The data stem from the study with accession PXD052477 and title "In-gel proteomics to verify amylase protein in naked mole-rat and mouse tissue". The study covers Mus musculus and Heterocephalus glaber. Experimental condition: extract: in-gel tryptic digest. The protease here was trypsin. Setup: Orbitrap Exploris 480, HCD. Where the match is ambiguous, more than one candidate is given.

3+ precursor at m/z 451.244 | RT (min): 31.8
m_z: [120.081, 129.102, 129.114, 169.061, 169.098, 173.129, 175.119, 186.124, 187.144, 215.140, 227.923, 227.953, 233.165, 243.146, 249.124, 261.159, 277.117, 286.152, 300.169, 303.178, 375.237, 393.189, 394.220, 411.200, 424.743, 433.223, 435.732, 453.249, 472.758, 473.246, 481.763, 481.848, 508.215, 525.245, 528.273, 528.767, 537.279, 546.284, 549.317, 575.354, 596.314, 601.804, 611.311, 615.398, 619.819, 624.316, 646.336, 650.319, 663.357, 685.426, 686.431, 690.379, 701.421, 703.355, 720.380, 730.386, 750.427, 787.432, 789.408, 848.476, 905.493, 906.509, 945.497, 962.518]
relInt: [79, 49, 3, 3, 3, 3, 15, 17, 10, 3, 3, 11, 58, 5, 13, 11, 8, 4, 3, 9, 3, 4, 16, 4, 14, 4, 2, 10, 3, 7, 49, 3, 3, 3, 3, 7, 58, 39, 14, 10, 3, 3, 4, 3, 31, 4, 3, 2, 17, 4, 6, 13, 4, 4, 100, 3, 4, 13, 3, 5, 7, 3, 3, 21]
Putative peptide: LFEGGKGNVFQR
Confidence: 99%
PTMs: none | Formula: C61H94N18O17 | Theoretical neutral mass: 1350.7044 Da | Intensity explained: 74%
Fragment ions:
120.081  imm. F
129.114  imm. R
175.119  y_1
186.124  int GK
233.165  a_2
243.146  int GGK
249.124  int FE-CO
261.159  b_2
277.117  int FE
286.152  y_2-NH3
300.169  int KGN
303.178  y_2
424.743  y_7++
433.223  y_3-NH3
453.249  y_8++
473.246  y_9-NH3++
481.763  y_9++
537.279  y_10-H2O++
546.284  y_10++
549.317  y_4
611.311  y_11-NH3++
619.819  y_11++
646.336  y_5-NH3
663.357  y_5
703.355  y_6-NH3
720.380  y_6
848.476  y_7
905.493  y_8
945.497  y_9-NH3
962.518  y_9